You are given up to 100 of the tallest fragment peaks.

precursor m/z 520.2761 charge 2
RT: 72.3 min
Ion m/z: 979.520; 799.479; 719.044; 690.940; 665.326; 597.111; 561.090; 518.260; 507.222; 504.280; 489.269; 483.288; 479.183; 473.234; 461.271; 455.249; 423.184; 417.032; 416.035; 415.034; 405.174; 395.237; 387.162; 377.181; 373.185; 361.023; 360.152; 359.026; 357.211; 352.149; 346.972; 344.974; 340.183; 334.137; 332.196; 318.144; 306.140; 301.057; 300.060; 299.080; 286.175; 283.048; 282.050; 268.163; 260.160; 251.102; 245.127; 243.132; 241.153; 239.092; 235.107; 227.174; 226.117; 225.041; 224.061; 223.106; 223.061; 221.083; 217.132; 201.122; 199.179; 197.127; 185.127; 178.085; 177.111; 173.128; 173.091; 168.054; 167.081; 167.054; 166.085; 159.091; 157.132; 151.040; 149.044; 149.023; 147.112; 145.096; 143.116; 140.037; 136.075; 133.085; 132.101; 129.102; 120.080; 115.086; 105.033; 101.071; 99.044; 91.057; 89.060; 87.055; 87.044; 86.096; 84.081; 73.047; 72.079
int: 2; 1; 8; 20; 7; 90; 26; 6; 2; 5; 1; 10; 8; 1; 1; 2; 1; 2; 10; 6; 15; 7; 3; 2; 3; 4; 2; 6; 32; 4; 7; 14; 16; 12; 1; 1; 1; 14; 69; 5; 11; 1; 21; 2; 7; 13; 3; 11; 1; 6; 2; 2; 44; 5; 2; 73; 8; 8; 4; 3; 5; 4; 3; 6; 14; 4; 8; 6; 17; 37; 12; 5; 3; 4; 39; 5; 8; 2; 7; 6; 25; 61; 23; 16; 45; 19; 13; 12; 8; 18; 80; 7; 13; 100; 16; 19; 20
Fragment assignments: 86.096 = Imm-L/I, 101.071 = Imm-Q, 120.080 = Imm-F, 132.101 = y1, 136.075 = Imm-Y, 223.106 = a2, 243.132 = y2-17, 251.102 = b2, 260.160 = y2, 268.163 = int TAL-18, 286.175 = int TAL, 332.196 = int ALF, 334.137 = b3-18, 340.183 = y3-17, 352.149 = b3, 357.211 = y3, 373.185 = int FPQ, 405.174 = b4-18, 423.184 = b4, 504.280 = y4, 518.260 = b5-18, 665.326 = b6-18
Ranked matches: {"SYTALFPQL": "near certain"}
Explained intensity: 31% | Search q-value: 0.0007 | Source protein: Bridge-like lipid transfer protein family member 2 (BLTP2, Q14667) | Protein positions: 1323-1331 | Organism: Homo sapiens

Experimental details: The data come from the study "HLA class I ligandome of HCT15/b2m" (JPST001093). The analysed material came from Homo sapiens. The peptides went into the measurement without being digested by a protease. Acquired on Q Exactive.